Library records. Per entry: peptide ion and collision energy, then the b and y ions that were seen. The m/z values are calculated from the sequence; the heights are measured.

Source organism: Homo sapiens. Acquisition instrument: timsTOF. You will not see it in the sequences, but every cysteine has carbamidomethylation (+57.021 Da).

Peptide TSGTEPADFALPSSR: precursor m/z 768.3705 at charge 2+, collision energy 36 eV
262.151, 18 [y2]
347.156, 10 [b4]
349.183, 16 [y3]
446.236, 87 [y4]
476.199, 70 [b5]
559.320, 10 [y5]
573.251, 32 [b6]
630.357, 14 [y6]
644.289, 24 [b7]
759.316, 26 [b8]
777.425, 12 [y7]
892.452, 22 [y8]
906.384, 19 [b9]
963.489, 11 [y9]
977.421, 72 [b10]
1060.542, 100 [y10]
1090.505, 19 [b11]
1189.585, 19 [y11]
1274.590, 13 [b13]
1290.632, 30 [y12]
1347.654, 8 [y13]

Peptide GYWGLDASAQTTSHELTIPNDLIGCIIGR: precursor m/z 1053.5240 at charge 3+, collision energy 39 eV
232.140, 45 [y2]
345.224, 31 [y3]
407.171, 36 [b3]
458.309, 20 [y4]
464.193, 24 [b4]
577.277, 22 [b5]
614.329, 100 [y11²⁺]
670.871, 45 [y12²⁺]
675.361, 42 [y6]
692.304, 21 [b6]
763.341, 42 [b7]
788.445, 32 [y7]
802.852, 59 [b15²⁺]
850.373, 26 [b8]
859.394, 49 [b16²⁺]
901.529, 32 [y8]
909.918, 74 [b17²⁺]
910.988, 35 [y16²⁺]
921.410, 43 [b9]
954.504, 61 [y17²⁺]
966.460, 35 [b18²⁺]
1014.987, 42 [b19²⁺]
1016.556, 24 [y9]
1049.469, 29 [b10]
1055.552, 34 [y19²⁺]
1072.008, 41 [b20²⁺]
1119.581, 41 [y20²⁺]
1129.522, 43 [b21²⁺]
1155.099, 59 [y21²⁺]
1186.064, 39 [b22²⁺]
1198.616, 43 [y22²⁺]
1227.651, 81 [y11]
1234.134, 31 [y23²⁺]
1291.648, 35 [y24²⁺]
1340.735, 28 [y12]
1348.190, 31 [y25²⁺]
1376.700, 79 [y26²⁺]
1407.674, 41 [b26²⁺]
1464.216, 47 [b27²⁺]
1469.740, 28 [y27²⁺]

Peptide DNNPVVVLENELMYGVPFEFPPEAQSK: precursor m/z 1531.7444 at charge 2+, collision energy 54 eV
738.378, 59 [b7]
756.389, 86 [y7]
851.462, 100 [b8]
903.457, 95 [y8]
980.505, 97 [b9]
1179.568, 76 [y10]
1276.621, 78 [y11]
1336.674, 68 [b12]
1432.711, 58 [y13]
1467.715, 87 [b13]
1630.778, 47 [b14]

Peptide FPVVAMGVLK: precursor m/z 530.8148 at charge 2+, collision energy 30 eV
245.128, 53 [b2]
260.197, 70 [y2]
344.197, 60 [b3]
416.287, 53 [y4]
443.265, 25 [b4]
547.327, 41 [y5]
618.364, 100 [y6]
702.364, 69 [b7]
717.433, 81 [y7]
801.433, 24 [b8]
816.501, 48 [y8]
913.554, 27 [y9]
914.517, 32 [b9]

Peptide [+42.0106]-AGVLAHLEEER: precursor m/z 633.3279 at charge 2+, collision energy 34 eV
270.145, 35 [b3]
304.162, 14 [y2]
383.229, 32 [b4]
433.204, 14 [y3]
454.266, 17 [b5]
562.247, 28 [y4]
591.325, 17 [b6]
675.331, 37 [y5]
704.409, 19 [b7]
812.390, 100 [y6]
833.452, 14 [b8]
883.427, 24 [y7]
962.494, 16 [b9]
996.511, 19 [y8]
1095.579, 15 [y9]
1152.601, 11 [y10]

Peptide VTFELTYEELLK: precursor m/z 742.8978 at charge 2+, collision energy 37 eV
348.192, 34 [b3]
373.281, 41 [y3]
477.234, 57 [b4]
502.324, 62 [y4]
590.318, 77 [b5]
631.366, 59 [y5]
691.366, 24 [b6]
794.429, 29 [y6]
895.477, 100 [y7]
1008.561, 76 [y8]
1137.604, 62 [y9]
1284.672, 30 [y10]

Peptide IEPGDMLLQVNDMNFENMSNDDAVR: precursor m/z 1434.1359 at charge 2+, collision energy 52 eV
460.251, 100 [y4]
643.276, 71 [b6]
689.321, 76 [y6]
1021.437, 82 [y9]
1150.479, 25 [y10]

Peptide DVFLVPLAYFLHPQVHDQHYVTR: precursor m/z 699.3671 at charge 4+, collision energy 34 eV
215.103, 16 [b2]
276.167, 26 [y2]
362.171, 100 [b3]
375.235, 12 [y3]
475.255, 26 [b4]
528.255, 16 [y8²⁺]
538.298, 11 [y4]
574.324, 17 [b5]
577.789, 25 [y9²⁺]
641.818, 27 [y10²⁺]
675.357, 20 [y5]
690.344, 40 [y11²⁺]
758.874, 29 [y12²⁺]
803.416, 39 [y6]
815.416, 21 [y13²⁺]
888.950, 24 [y14²⁺]
918.443, 13 [y7]
970.482, 32 [y15²⁺]
1006.000, 44 [y16²⁺]
1055.502, 14 [y8]
1062.542, 26 [y17²⁺]
1111.069, 31 [y18²⁺]
1154.570, 9 [y9]
1160.603, 21 [y19²⁺]
1379.682, 25 [y11]

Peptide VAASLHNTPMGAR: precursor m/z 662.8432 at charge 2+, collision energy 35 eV
303.178, 91 [y3]
329.182, 61 [b4]
531.271, 63 [y5]
632.318, 100 [y6]
693.368, 89 [b7]
746.361, 30 [y7]
794.416, 57 [b8]
883.420, 46 [y8]
1083.536, 29 [y10]
1154.573, 27 [y11]

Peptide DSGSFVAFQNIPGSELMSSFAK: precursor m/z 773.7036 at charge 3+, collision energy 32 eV
347.120, 19 [b4]
452.250, 40 [y4]
494.188, 57 [b5]
539.282, 28 [y5]
577.282, 100 [y11²⁺]
593.257, 40 [b6]
664.294, 39 [b7]
670.323, 22 [y6]
783.407, 50 [y7]
811.362, 23 [b8]
828.409, 45 [y15²⁺]
912.450, 34 [y8]
913.461, 54 [y17²⁺]
939.421, 20 [b9]
986.995, 49 [y18²⁺]
1053.464, 44 [b10]
1056.503, 18 [y10]
1153.556, 58 [y11]
1166.548, 43 [b11]
1266.640, 18 [y12]

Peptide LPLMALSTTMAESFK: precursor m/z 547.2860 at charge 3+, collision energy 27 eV
294.181, 66 [y2]
324.228, 92 [b3]
455.269, 41 [b4]
526.306, 100 [b5]
581.293, 49 [y5]
639.390, 49 [b6]
712.333, 69 [y6]
726.422, 59 [b7]
813.381, 48 [y7]
928.517, 50 [b9]
1001.461, 34 [y9]
1185.582, 40 [y11]

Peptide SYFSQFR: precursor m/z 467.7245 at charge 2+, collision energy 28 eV
251.103, 60 [b2]
322.187, 59 [y2]
398.171, 38 [b3]
450.246, 35 [y3]
485.203, 67 [b4]
537.278, 100 [y4]
684.346, 82 [y5]
847.410, 58 [y6]